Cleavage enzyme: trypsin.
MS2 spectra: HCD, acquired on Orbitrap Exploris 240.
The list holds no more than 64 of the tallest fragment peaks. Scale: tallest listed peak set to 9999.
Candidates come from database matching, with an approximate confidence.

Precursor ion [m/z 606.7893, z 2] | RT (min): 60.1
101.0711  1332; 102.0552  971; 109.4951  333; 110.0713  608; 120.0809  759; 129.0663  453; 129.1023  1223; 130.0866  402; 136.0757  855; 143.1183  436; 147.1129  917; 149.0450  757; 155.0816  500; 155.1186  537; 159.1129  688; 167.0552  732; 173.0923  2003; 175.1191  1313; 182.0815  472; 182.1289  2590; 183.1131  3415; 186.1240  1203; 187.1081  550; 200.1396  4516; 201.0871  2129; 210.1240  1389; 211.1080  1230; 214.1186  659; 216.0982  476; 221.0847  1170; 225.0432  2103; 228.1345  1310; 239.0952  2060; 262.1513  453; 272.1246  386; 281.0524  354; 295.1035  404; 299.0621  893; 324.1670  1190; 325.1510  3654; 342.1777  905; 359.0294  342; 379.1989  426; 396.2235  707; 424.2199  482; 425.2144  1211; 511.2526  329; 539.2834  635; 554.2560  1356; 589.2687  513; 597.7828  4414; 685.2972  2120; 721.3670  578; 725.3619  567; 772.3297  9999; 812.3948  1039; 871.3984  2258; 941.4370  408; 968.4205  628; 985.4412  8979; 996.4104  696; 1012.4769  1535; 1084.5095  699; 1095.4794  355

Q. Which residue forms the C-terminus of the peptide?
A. Arginine (R)

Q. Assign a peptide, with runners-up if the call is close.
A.
1. QVNVSMEYSR (99%)

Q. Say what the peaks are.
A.
175.1191: y1
262.1513: y2
425.2144: y3
554.2560: y4
685.2972: y5
772.3297: y6
871.3984: y7
985.4412: y8
1084.5095: y9
228.1345: b2
342.1777: b3
968.4205: y8-NH3
210.1240: b2-H2O
211.1080: b2-NH3
324.1670: b3-H2O
325.1510: b3-NH3
424.2199: b4-NH3
511.2526: b5-NH3
101.0711: a1
200.1396: a2
597.7828: p-H2O++
159.1129: int(VS-CO)
186.1240: int(VN-CO)
187.1081: int(VS)
214.1186: int(VN)
102.0552: immonium E
136.0757: immonium Y

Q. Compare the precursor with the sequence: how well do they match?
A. Compared with the calculated m/z (606.7875), the error amounts to +2.9 ppm.

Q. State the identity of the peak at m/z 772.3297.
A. The peak at m/z 772.3297 comes from y6, that is, the last 6 residues (SMEYSR), charge 1+.

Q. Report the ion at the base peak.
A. The m/z 772.3297 peak is y6, meaning the last 6 residues (SMEYSR), charge 1+.